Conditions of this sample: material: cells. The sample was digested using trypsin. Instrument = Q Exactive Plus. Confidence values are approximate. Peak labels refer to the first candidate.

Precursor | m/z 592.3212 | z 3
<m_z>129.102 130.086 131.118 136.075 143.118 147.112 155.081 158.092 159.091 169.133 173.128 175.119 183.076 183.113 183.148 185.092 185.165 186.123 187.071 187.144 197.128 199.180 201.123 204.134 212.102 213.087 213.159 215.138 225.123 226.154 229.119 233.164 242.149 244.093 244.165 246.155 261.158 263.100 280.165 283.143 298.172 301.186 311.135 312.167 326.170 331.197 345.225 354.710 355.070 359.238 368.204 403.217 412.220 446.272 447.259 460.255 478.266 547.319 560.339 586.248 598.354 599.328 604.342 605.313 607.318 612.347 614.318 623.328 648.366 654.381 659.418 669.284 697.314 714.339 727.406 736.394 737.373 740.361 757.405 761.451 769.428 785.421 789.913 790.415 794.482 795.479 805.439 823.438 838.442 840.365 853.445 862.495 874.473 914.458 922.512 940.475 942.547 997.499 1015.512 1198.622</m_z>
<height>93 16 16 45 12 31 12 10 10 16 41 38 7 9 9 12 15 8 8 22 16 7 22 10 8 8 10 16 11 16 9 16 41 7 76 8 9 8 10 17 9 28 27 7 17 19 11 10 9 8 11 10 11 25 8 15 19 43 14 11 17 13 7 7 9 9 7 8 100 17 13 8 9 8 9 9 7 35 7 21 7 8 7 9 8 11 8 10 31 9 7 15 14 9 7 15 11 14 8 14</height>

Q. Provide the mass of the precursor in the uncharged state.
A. 1773.942 Da. Working: subtract the proton mass 1.00728 from the m/z, then multiply by 3.

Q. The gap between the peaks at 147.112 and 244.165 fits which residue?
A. A gap of 97.053 fits proline (P), residue mass 97.053.

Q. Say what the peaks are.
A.
- 129.102: y1-H2O
- 244.165: y2
- 740.361: y6
- 838.442: y15^2
- 147.112: y1
- 478.266: y4
- 331.197: y3
- 130.086: y1-NH3
- 226.154: y2-H2O
- 197.128: b2
- 169.133: a2
- 940.475: y8
- 460.255: y4-H2O
- 790.415: y14^2 iso1
- 853.445: y7
- 789.913: y14^2
- 922.512: b9

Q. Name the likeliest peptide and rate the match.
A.
#1 VPNRPGTLSLFDFSPK | very strong

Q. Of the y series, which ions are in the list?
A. y1, y2, y3, y4, y6, y7, y8, y14 and y15.